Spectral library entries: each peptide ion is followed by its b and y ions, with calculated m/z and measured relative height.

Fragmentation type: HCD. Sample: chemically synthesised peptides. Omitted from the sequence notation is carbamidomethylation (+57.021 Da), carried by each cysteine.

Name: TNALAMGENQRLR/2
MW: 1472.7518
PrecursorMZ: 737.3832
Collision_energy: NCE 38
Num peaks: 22
175.119 31 y(1)
216.098 86 b(2)
287.135 100 b(3)
288.203 7 y(2)
400.219 10 b(4)
408.228 2 y(6)^2
436.738 3 y(7)^2
444.304 2 y(3)
471.256 7 b(5)
502.259 5 y(8)^2
537.777 3 y(9)^2
594.319 3 y(10)^2
629.838 11 y(11)^2
686.406 7 y(5)
686.859 7 y(12)^2
872.470 13 y(7)
1003.510 12 y(8)
1074.547 21 y(9)
1186.563 5 b(11)
1187.631 7 y(10)
1258.668 2 y(11)
1299.647 2 b(12)

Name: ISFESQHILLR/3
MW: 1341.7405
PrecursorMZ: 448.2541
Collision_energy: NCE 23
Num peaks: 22
175.119 1 y(1)
201.123 13 b(2)
288.203 1 y(2)
326.219 1 y(5)^2
348.192 1 b(3)
390.248 1 y(6)^2
401.287 3 y(3)
415.196 1 b(7)^2
433.764 7 y(7)^2
471.738 1 b(8)^2
477.234 1 b(4)
498.285 10 y(8)^2
514.371 2 y(4)
571.819 67 y(9)^2
615.336 100 y(10)^2
651.430 3 y(5)
779.489 1 y(6)
829.384 1 b(7)
866.521 2 y(7)
942.468 1 b(8)
995.563 1 y(8)
1055.552 1 b(9)

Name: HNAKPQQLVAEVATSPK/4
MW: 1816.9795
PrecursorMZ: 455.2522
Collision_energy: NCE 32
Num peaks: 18
147.113 50 y(1)
226.122 25 b(6)^3
244.166 80 y(2)
252.109 18 b(2)
331.198 30 y(3)
402.709 9 b(7)^2
406.219 14 b(11)^3
432.245 44 y(4)
451.241 17 b(4)
459.251 53 b(8)^2
503.282 100 y(5)
508.785 41 b(9)^2
544.304 37 b(10)^2
602.351 37 y(6)
608.825 31 b(11)^2
676.353 7 b(6)
731.393 6 y(7)
802.430 7 y(8)

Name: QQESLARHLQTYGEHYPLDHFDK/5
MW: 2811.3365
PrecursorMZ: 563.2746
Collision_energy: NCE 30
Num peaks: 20
147.113 17 y(1)
262.140 14 y(2)
273.637 14 y(4)^2
391.189 13 y(9)^3
409.208 16 y(3)
436.219 66 y(7)^2
517.751 23 y(8)^2
546.267 35 y(4)
586.280 11 y(9)^2
586.283 11 b(5)
661.294 18 y(5)
667.315 13 y(16)^3
679.312 25 y(11)^2
680.329 4 b(17)^3
760.844 12 y(12)^2
774.378 18 y(6)
780.722 4 y(19)^3
811.368 23 y(13)^2
871.431 100 y(7)
1034.494 8 y(8)